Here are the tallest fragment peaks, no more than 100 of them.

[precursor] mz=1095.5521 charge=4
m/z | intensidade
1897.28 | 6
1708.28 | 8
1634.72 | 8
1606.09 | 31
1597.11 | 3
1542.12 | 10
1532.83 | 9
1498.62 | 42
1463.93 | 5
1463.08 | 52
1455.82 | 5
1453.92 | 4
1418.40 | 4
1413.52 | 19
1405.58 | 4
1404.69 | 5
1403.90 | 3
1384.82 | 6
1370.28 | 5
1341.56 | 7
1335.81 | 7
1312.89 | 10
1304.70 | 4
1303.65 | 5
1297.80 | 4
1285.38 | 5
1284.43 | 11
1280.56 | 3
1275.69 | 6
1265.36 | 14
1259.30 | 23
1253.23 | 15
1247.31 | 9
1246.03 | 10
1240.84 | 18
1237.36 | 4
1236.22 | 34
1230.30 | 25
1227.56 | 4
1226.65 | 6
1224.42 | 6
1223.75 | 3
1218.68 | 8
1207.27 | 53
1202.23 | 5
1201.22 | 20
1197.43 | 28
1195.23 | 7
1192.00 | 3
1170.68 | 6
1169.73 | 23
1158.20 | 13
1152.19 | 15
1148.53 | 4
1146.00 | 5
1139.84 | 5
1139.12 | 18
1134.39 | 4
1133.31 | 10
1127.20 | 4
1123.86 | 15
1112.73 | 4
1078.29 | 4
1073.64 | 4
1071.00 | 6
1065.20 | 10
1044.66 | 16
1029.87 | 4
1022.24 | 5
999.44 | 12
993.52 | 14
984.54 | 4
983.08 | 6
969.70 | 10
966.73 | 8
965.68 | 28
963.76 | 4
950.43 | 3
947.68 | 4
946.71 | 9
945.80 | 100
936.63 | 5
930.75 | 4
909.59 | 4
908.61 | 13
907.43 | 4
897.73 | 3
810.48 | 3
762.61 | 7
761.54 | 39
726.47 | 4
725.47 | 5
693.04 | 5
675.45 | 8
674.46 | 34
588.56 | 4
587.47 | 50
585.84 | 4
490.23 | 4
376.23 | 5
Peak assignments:
mz,ion
587.47,y3
674.46,y4
761.54,y5
908.61,y6
965.68,y7
1112.73,y8
1169.73,y9
1297.80,y10
1384.82,y11
693.04,y11++
1455.82,y12
1246.03,y24++
810.48,b6
984.54,b8
1218.68,b10
1275.69,b11
1404.69,b12
1532.83,b13
945.80,b14++
1044.66,b16++
1123.86,b18++
1240.84,b20++
1284.43,b21++
1312.89,b22++
1413.52,b25++
1463.08,b26++
1498.62,b27++
1542.12,b28++
1606.09,b29++
1634.72,b30++
1708.28,b31++
1197.43,b19++ or y23++
588.56,y3 M+1
675.45,y4 M+1
762.61,y5 M+1
909.59,y6 M+1
966.73,y7 M+1
1170.68,y9 M+1
1405.58,b12 M+1
Rank 1: (tmt)-TFGGFASSSFGEQK(tmt)PTGTFSSGGGSVASQGFGFSSPNK(tmt)
Est. probability: 99%
Next best: -
Mods: a TMT 6/10/11-plex tag on the N-terminus, a TMT 6/10/11-plex tag on K14 and a TMT 6/10/11-plex tag on K38
Calculated monoisotopic mass: 4378.1751 Da
Precursor error: +1.0 ppm
Matched intensity: 57%
Cleavages seen: 23 of 37
From protein: Nuclear pore complex protein Nup214 (NUP214, P35658)
Precursor neutral mass: 4378.179 Da
Order not shown by the fragments: T1-A6, S9-F10, P15-T16, G17-T18, F19-S20, G23-S25, P36-K38

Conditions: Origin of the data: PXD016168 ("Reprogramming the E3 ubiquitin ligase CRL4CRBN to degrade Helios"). Source species: Homo sapiens. Urea lysis, reduction/alkylation, methanol/chloroform precipitation, LysC/trypsin digestion, TMT 11-plex labelling, high-pH reversed-phase fractionation into 24 pooled fractions; nanoLC 190 min gradient on Orbitrap Fusion Lumos. Sample conditions: run type: fraction series; strain: Jurkat; material: cells; health: T-cell acute lymphoblastic leukemia cell line; time: 4 hours; tmt channels: vehicle (DMSO) x3, ALV1 1 µM, ALV2 1 µM; fraction: 17. The protease here was trypsin. Mass spectrometer Orbitrap Fusion Lumos, fragmentation CID. Fragments were measured at unit resolution, so match them within 0.5 m/z.